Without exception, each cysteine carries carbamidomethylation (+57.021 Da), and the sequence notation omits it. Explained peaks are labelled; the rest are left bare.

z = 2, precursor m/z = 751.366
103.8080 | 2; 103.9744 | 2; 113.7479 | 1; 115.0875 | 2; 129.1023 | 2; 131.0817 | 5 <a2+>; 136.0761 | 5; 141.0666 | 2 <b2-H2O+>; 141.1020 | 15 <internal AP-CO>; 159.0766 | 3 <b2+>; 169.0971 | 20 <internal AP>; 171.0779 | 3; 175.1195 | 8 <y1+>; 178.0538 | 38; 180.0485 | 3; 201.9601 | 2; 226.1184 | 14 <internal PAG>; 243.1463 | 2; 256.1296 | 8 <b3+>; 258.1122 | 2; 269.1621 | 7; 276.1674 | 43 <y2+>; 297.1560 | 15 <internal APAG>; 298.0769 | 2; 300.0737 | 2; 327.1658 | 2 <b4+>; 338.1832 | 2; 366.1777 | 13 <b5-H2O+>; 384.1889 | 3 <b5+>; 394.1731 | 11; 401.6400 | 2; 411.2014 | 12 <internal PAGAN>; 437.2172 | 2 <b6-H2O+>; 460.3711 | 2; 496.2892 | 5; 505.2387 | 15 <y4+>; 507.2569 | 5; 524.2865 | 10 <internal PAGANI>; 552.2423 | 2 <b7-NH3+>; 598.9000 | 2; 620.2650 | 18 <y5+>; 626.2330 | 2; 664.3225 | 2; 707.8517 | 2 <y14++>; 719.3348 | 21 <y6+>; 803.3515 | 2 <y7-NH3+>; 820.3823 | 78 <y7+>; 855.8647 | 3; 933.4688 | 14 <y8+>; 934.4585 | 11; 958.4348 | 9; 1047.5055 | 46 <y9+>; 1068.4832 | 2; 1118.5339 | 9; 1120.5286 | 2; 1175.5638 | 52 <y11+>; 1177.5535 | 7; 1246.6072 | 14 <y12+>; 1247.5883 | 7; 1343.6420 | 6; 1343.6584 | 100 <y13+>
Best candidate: SAPAGANITVDNDTR
Est. probability: 99%
Modified residues: none | Theoretical neutral mass: 1500.7168 Da | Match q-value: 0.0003 | Protein's organism: Enterobacter cloacae | Measured neutral mass: 1500.717 Da | Order not shown by the fragments: N12-D13

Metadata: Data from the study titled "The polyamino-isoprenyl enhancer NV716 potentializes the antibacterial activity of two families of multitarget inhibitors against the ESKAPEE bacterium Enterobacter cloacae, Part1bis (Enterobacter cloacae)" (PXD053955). The sample is from Enterobacter cloacae. Experimental condition: strain: ATCC 23355; material: cell lysate; extract: streptavidin enrichment of click-labelled proteins. Protein cleavage by trypsin. What were the spectra measured on? Q Exactive Plus. The software merged each recognised isotope cluster into one peak at charge 1.